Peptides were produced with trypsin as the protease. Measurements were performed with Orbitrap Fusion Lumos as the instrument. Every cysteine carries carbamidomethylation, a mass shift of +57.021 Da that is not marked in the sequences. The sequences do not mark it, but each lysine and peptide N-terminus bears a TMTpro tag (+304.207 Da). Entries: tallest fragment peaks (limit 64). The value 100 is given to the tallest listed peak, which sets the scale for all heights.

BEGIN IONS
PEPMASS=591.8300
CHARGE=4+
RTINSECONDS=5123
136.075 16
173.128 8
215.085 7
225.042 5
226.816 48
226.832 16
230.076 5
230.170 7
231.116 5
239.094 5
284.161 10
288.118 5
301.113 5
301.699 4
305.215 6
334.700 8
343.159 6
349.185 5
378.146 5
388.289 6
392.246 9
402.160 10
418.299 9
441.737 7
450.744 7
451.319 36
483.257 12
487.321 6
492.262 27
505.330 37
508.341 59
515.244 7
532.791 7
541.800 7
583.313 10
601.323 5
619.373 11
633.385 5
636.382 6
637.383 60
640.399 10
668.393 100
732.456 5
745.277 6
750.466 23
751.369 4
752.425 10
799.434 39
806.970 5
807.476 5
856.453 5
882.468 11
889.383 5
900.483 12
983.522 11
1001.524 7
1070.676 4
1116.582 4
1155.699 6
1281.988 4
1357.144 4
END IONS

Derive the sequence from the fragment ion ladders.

From precursor m/z 591.8300 and charge 4+, the neutral mass comes to 2363.291 Da.

y series from the C-terminal end, starting value H2O + H+ (19.018):
y1 451.319: +432.301 = K(+304.21)
y2 508.341: +57.022 = G
y3 637.383: +129.042 = E
y4 750.466: +113.083 = L/I
Difference between MH+ and the last y ion: 1613.83 = a gap, not read here

For the b series, read from the N-terminus and start from a proton (1.007):
b1 392.246: +391.239 = S with the terminal +304.21
b2 505.330: +113.084 = L/I
b3 668.393: +163.063 = Y
b4 799.434: +131.041 = M
b5 900.483: +101.049 = T
b6 1001.524: +101.041 = T

From b 1001.524, y 750.466 and the neutral mass: 613.32 = a gap, not read here

Sequence with mass gaps: SLYMTT[613.32]LEGK. Leu and Ile weigh the same, so both are written L.

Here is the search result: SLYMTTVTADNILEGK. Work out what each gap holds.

VTADNI weighs 613.307, for the gap of 613.32.
Its calculated mass is 2363.290 Da, and the precursor gives 2363.291.

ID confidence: 99%
Marked peaks:
  668.39 b3
  637.38 y3
  508.34 y2
  799.43 b4
  505.33 b2
  451.32 y1
  750.47 y4
  136.08 immonium Y
  900.48 b5
  983.52 b6-H2O
  882.47 b5-H2O
  619.37 y3-H2O
  402.16 int TADN
  640.40 a3
  392.25 b1
  1001.52 b6
  487.32 b2-H2O
  305.22 tag ion
  343.16 int DNI
  288.12 int TAD
  301.11 int ADN
  230.08 int DN
  732.46 y4-H2O